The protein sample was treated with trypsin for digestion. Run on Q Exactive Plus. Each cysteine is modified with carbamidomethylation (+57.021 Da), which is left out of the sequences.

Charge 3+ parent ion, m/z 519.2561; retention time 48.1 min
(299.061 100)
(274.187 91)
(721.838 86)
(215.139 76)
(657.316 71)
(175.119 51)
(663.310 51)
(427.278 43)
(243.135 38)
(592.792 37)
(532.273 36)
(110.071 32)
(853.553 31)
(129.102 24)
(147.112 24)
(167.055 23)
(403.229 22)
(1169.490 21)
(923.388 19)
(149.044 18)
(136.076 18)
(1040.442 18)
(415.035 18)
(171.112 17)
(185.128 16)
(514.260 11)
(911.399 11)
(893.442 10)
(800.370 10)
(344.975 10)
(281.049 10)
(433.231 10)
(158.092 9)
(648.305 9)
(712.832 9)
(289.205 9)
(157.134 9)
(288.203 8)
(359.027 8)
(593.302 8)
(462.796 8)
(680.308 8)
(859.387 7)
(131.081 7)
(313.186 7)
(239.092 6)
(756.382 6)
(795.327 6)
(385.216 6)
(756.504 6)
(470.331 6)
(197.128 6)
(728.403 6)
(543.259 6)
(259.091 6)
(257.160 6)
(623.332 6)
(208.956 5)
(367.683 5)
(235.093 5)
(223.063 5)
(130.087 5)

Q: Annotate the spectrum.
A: 175.119 = y1 +R, 274.187 = y2 +V, 403.229 = y3 +E, 532.273 = y4 +E, 663.310 = y5 +M, 800.370 = y6 +H, 543.259 = y8 2+ +RE, 592.792 = y9 2+ +V, 657.316 = y10 2+ +E, 721.838 = y11 2+ +E, 243.135 = b2 +LE, 756.382 = b6, 893.442 = b7 +H, 158.092 = y1-NH3, 257.160 = y2-NH3, 385.216 = y3-H2O, 514.260 = y4-H2O, 911.399 = y7-H2O, 648.305 = y10-H2O 2+, 712.832 = y11-H2O 2+, 215.139 = a2, 259.091 = internal EE, 110.071 = H immonium

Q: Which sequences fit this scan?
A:
  LEEVREHMEEVR | 99%

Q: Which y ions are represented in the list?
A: y1, y2, y3, y4, y5, y6, y8, y9, y10 and y11.